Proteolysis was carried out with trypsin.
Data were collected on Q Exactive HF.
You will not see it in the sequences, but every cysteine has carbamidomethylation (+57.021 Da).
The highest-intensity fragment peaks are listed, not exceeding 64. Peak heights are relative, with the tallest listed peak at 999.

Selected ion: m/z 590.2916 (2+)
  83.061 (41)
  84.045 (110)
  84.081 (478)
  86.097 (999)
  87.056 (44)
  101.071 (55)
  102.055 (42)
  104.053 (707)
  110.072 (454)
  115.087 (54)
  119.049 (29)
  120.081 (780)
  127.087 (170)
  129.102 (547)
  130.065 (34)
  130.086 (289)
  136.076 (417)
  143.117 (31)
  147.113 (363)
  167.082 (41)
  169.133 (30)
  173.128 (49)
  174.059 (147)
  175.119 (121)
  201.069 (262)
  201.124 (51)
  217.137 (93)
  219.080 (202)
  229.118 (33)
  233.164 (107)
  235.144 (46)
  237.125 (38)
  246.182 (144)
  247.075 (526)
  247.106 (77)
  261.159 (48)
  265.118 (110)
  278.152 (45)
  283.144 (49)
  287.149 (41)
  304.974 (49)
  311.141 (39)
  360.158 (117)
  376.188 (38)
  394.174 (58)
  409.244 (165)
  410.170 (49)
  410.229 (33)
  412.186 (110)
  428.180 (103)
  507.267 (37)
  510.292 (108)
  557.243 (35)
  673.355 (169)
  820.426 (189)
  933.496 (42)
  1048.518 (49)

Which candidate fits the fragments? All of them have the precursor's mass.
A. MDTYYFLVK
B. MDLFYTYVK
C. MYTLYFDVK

Chosen: B (MDLFYTYVK).

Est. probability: 99%
Peaks accounted for: K-NH3 immonium (84.081); L/I immonium (86.097); M immonium (104.053); F immonium (120.081); y1-H2O (129.102); y1-NH3 (130.086); Y immonium (136.076); y1 (147.113); internal-DL-CO (201.124); a2 (219.080); internal-DL (229.118); internal-LF-CO (233.164); internal-YT-CO (237.125); y2 (246.182); b2 (247.075); internal-YT-H2O (247.106); internal-LF (261.159); internal-YT (265.118); internal-FY-CO (283.144); internal-FY (311.141); b3 (360.158); internal-DLF (376.188); internal-FYT-H2O (394.174); y3 (409.244); internal-YTY-H2O (410.170); internal-FYT (412.186); internal-YTY (428.180); y4 (510.292); y5 (673.355); y6 (820.426); y7 (933.496)